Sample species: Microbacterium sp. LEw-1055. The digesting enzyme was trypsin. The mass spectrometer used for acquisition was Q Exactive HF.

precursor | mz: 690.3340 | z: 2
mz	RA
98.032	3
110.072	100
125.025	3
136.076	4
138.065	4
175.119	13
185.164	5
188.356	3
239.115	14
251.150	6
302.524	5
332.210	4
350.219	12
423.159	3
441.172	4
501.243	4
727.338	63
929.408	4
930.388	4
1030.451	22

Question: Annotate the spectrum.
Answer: 110.07 H immonium; 136.08 Y immonium; 175.12 y1; 185.16 a2; 239.12 internal HT; 251.15 internal LH; 332.21 b3-18; 350.22 b3; 441.17 internal HTSD; 501.24 y3; 727.34 y5; 929.41 y7; 1030.45 y8

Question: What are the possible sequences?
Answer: VLHTSDPEYYR - firm

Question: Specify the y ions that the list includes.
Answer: y1, y3, y5, y7 and y8.